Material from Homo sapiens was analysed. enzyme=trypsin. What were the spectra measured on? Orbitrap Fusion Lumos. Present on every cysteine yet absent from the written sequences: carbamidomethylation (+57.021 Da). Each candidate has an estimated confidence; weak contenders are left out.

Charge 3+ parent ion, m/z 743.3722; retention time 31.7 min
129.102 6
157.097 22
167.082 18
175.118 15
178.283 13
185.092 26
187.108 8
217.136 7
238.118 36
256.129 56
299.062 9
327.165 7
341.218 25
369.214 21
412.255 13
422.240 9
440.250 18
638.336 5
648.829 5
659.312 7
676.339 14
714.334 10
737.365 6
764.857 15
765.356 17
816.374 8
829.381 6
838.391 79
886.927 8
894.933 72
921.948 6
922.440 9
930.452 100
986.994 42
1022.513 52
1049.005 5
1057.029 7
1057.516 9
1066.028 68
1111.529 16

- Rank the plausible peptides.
  PSALAIFTCRPNSHPFQER
How sure: 0.99
Not ruled out: none

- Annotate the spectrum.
  930.452,y15++
838.391,y13++
894.933,y14++
1066.028,y18++
256.129,b3+
1022.513,y17++
986.994,y16++
238.118,b3-H2O+
185.092,b2+
341.218,a4+
157.097,a2+
369.214,b4+
440.250,b5+
167.082,b2-H2O+
765.356,y12++ 13C
1111.529,y9+
175.118,y1+
764.857,y12++
676.339,y5+
412.255,a5+
714.334,y11++
1057.516,y18-NH3++
422.240,b5-H2O+
1057.029,y18-H2O++
659.312,y5-NH3+
737.365,precursor-H2O+++
829.381,y13-H2O++

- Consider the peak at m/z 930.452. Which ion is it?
  The peak at m/z 930.452 is assigned to y15++, which represents the last 15 residues (AIFTCRPNSHPFQER), charge 2+.

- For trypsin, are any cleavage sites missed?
  No site was missed.

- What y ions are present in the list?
  y1, y5, y9, y11, y12, y13, y14, y15, y16, y17 and y18.

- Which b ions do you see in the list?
  b2, b3, b4 and b5.